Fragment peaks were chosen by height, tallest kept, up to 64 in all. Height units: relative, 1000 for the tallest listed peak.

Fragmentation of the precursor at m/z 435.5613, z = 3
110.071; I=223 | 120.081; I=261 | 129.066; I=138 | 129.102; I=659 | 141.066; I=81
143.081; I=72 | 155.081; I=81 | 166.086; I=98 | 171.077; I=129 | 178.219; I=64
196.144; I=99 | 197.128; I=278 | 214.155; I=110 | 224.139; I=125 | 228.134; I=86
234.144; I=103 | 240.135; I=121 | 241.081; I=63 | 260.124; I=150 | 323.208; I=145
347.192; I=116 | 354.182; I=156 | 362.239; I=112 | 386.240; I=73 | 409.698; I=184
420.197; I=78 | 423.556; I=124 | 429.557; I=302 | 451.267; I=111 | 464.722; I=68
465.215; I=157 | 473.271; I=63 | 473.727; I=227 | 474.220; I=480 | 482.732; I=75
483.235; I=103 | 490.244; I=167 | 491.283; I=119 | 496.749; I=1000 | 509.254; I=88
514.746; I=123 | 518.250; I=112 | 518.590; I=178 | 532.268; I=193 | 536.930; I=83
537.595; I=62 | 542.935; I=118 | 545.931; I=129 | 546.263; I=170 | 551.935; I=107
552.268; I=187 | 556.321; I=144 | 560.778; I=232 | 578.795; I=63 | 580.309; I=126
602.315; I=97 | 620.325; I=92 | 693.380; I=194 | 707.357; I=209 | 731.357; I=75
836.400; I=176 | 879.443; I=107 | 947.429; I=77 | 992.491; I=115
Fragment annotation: y2 +KS = 234.144 | y3 +K = 362.239 | y4 +E = 491.283 | y5 +E = 620.325 | y6 +S = 707.357 | y6++ = 354.182 | y7 +E = 836.400 | y8++ +Q = 482.732 | y9++ +V = 532.268 | y4-H2O = 473.271 | y5-H2O = 602.315 | y7-H2O++ = 409.698 | y8-NH3 = 947.429 | y8-H2O++ = 473.727 | y8-NH3++ = 474.220 | b2-H2O = 224.139 | b3-H2O = 323.208 | b4-H2O = 451.267 | b5-H2O = 580.309 | a2 = 214.155 | parent-H2O+++ = 429.557 | internal EKK = 386.240
Candidate: QLVQESEEKKS
Confidence: 0.99
Backbone bonds with an ion: 8 of 10
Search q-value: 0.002
Measured neutral mass: 1303.662 Da
Residues whose order the peaks leave open: Q1-L2, K10-S11

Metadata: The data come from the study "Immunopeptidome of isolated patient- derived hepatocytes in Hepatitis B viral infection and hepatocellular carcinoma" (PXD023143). Species of origin: Homo sapiens. Conditions of this sample: extract: HLA-I bound peptides (immunoprecipitation). The experiment did not involve protease digestion of the sample. MS/MS on Orbitrap Fusion Lumos, fragmentation by HCD.